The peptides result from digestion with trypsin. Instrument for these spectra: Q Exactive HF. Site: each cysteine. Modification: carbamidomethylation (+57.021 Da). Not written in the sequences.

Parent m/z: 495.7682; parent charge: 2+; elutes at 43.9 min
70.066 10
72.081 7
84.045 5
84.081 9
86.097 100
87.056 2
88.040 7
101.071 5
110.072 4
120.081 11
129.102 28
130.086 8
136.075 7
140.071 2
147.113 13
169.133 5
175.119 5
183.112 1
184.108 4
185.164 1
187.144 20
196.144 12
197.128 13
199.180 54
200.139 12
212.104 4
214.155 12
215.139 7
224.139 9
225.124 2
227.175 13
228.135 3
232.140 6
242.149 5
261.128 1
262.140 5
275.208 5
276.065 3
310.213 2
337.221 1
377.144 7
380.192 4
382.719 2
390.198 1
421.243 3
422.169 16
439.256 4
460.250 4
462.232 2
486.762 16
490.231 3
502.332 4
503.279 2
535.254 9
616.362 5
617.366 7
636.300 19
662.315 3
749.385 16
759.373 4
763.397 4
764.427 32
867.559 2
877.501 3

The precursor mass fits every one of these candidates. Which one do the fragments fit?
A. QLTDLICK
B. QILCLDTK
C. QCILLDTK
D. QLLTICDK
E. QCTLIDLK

D
Counting the matched b and y ions gives 3 for A, 4 for B, 1 for C, 7 for D and 1 for E.

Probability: 0.99
Labelled peaks: imm(Q-NH3) at 84.045; imm(K-NH3) at 84.081; imm(L/I) at 86.097; imm(D) at 88.040; a1+ at 101.071; y1-H2O+ at 129.102; y1-NH3+ at 130.086; y1+ at 147.113; internal LT-CO at 187.144; internal LT-H2O at 197.128; internal LL-CO at 199.180; a2+ at 214.155; internal LT at 215.139; b2-H2O+ at 224.139; b2-NH3+ at 225.124; internal LL at 227.175; b2+ at 242.149; y2+ at 262.140; internal CD at 276.065; b3-H2O+ at 337.221; y3+ at 422.169; b4-NH3+ at 439.256; precursor-H2O++ at 486.762; y4+ at 535.254; y5+ at 636.300; y6+ at 749.385